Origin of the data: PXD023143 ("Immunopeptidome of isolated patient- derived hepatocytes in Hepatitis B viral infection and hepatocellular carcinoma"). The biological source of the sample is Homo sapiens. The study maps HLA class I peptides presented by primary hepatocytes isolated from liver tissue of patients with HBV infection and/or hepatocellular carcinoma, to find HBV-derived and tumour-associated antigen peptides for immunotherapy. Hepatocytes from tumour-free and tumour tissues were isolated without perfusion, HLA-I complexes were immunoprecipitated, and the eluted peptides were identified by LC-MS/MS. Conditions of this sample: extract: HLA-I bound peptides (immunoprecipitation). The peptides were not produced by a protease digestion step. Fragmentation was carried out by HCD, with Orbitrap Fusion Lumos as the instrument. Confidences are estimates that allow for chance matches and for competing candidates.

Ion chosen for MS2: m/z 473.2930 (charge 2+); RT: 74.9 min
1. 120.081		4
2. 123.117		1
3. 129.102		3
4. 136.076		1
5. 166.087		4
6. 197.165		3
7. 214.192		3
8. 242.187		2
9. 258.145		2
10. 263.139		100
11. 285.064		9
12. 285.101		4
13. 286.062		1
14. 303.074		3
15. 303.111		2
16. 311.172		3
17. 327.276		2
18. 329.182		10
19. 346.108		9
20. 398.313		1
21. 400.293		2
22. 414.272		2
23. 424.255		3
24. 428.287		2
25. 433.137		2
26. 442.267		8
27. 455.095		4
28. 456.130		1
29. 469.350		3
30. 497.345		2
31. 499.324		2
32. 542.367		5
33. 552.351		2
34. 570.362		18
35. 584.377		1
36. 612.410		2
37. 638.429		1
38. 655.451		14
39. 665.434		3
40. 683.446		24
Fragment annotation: 166.087 is y1+ +F, 263.139 is y2+ +P, 242.187 is b2+ +KI, 428.287 is b4+ +SV, 499.324 is b5+ +A, 570.362 is b6+ +A, 683.446 is b7+ +I, 552.351 is b6-H2O+, 665.434 is b7-H2O+, 214.192 is a2+, 400.293 is a4+, 542.367 is a6+, 655.451 is a7+, 258.145 is int SVA, 329.182 is int SVAA, 120.081 is imm(F)
Rank 1: KISVAAIPF
Confidence in the match: 0.99
Modified residues: none
Elemental formula: C46H76N10O11
Theoretical neutral mass: 944.5695 Da
Error: +2.1 ppm
Cleavages seen: 6 of 8
Protein's organism: Homo sapiens
Observed mass: 944.571 Da